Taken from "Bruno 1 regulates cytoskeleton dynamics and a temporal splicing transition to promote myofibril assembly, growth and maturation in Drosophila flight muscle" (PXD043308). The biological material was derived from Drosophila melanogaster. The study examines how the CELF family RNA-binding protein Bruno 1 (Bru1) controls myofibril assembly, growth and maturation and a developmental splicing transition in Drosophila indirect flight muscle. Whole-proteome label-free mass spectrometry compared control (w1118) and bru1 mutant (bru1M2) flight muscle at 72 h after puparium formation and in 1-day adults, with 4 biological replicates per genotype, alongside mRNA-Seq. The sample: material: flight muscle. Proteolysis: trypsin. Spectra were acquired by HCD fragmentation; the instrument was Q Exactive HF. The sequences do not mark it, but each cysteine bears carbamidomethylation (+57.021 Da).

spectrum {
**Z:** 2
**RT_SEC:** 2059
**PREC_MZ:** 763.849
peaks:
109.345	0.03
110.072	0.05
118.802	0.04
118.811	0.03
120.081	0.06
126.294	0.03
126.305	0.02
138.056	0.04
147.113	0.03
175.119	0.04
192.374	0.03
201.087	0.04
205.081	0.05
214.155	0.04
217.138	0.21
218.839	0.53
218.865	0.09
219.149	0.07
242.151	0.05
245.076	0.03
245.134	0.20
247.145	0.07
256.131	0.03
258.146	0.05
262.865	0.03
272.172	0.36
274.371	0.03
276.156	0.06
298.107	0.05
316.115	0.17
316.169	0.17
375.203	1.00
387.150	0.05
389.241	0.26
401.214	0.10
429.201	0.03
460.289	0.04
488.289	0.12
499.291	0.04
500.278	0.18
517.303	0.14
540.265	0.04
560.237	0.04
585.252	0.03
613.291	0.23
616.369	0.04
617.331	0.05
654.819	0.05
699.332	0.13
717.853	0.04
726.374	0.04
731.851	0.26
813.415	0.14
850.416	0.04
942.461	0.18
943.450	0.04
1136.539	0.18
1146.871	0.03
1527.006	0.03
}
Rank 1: AM[Oxidation]TAGHESLPDEPR (0.99)
Formula: C62H99N19O24S; Monoisotopic mass: 1525.6831 Da; Bonds covered: 10 of 13; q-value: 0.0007; Source protein: Titin (sls, Q9I7U4); Protein positions: 18075-18088; Neutral mass: 1525.683 Da; Residues whose order the peaks leave open: A1-M2, T3-A4, P10-D11
Ions assigned:
- 175.119: y1
- 272.172: y2
- 401.214: y3
- 613.291: y5
- 726.374: y6
- 813.415: y7
- 942.461: y8
- 540.265: y9^2+
- 1136.539: y10
- 654.819: y12^2+
- 585.252: b6
- 256.131: b3-64
- 850.416: b9-64
- 731.851: prec-64^2+
- 110.072: imm. H